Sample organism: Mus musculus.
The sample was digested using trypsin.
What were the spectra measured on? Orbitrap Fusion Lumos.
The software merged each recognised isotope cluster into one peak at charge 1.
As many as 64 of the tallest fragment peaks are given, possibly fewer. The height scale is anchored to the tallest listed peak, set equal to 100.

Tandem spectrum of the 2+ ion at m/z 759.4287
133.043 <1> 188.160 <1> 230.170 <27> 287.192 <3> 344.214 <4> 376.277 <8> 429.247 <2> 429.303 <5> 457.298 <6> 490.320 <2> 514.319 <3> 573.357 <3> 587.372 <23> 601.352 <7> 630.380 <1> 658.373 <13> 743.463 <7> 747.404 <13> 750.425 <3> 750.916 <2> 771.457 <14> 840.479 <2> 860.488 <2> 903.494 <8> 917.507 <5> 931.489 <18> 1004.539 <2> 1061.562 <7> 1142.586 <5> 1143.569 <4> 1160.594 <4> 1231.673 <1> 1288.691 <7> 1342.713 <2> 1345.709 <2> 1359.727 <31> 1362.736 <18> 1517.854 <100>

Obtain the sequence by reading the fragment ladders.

Precursor (2+) at m/z 759.4287: neutral mass 1516.843 Da.

y ions read from the C-terminal end; the starting point is water plus a proton (19.018):
y1 376.277: +357.259 = K(+229.16)
y2 490.320: +114.043 = N
y3 587.372: +97.052 = P
y4 747.404: +160.032 = C(+57.02)
y5 860.488: +113.084 = L/I
y6 917.507: +57.019 = G
y7 1004.539: +87.032 = S
y8 1061.562: +57.023 = G
y10 1231.673: +170.111 = tentatively A + V, or G + L/I, order unknown
Between the last y ion and the whole peptide (MH+): 286.18 = G with the terminal +229.16

b ladder from the N-terminus, baseline proton = 1.007:
b1 287.192: +286.185 = G with the terminal +229.16
b2 344.214: +57.022 = G
b3 457.298: +113.084 = L/I
b4 514.319: +57.021 = G
b5 601.352: +87.033 = S
b6 658.373: +57.021 = G
b7 771.457: +113.084 = L/I
b8 931.489: +160.032 = C(+57.02)
b10 1142.586: +211.097 = tentatively N + P, order unknown
Difference between MH+ less water and the last b ion: 357.25 = K(+229.16)

Assigned peptide [TMT6plex]-GGLGSGIC[Carbamidomethyl]PNK[TMT6plex], theoretical mass 1516.844 Da. Caveat: nothing in these steps tells L from I.

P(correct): 99%
Peaks accounted for:
- 133.043: immonium C(cam)
- 230.170: cleaved tag
- 287.192: b1
- 344.214: b2
- 376.277: y1
- 429.303: a3
- 457.298: b3
- 490.320: y2
- 514.319: b4
- 573.357: a5
- 587.372: y3
- 601.352: b5
- 630.380: a6
- 658.373: b6
- 743.463: a7
- 747.404: y4
- 750.425: precursor-H2O(2+)
- 750.916: precursor-NH3(2+)
- 771.457: b7
- 860.488: y5
- 903.494: a8
- 917.507: y6
- 931.489: b8
- 1004.539: y7
- 1061.562: y8
- 1142.586: b10
- 1231.673: y10
- 1517.854: precursor